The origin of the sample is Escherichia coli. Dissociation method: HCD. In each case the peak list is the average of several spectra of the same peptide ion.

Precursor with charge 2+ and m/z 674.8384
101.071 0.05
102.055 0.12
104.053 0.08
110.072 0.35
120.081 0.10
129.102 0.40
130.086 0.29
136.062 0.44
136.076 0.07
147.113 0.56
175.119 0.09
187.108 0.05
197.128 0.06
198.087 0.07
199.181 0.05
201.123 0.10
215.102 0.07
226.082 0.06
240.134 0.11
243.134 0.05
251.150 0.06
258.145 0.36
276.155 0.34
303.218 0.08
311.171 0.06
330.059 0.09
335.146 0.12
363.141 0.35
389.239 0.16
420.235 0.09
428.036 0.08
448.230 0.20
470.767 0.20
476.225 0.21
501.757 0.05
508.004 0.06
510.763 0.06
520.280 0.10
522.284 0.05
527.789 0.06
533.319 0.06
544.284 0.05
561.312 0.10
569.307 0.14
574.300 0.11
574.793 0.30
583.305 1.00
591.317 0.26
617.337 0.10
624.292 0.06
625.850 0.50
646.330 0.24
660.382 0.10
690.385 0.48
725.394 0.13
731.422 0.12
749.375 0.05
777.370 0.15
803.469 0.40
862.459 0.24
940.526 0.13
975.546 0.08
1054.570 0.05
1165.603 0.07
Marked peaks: y1 at 147.11 | y2 at 276.16 | y3 at 389.24 | y4 at 520.28 | y5 at 591.32 | y6 at 690.39 | y7 at 803.47 | y8 at 940.53 | y8++ at 470.77 | y9 at 1054.57 | y9++ at 527.79 | y1-H2O at 129.10 | y1-NH3 at 130.09 | y2-H2O at 258.15 | y10-H3PO4++ at 569.31 | b2-H3PO4 at 197.13 | b3-H3PO4 at 311.17 | b4-H3PO4 at 448.23 | b5-H3PO4 at 561.31 | b6-H3PO4 at 660.38 | b7-H3PO4 at 731.42 | b8-H3PO4 at 862.46 | b9-H3PO4 at 975.55 | precursor-H3PO4++ at 625.85 | int. IE at 243.13 | int. HL at 251.15 | Imm-E at 102.06 | Imm-M at 104.05 | Imm-H at 110.07
Best hit: IT[+79.9663]NHLVAMIEK
Confidence: 0.99
Elemental formula: C56H98N15O19PS; Share of listed intensity explained: 56%; Cleavages seen: 9 of 10; Protein: Bifunctional aspartokinase/homoserine dehydrogenase 1 (thrA, P00561)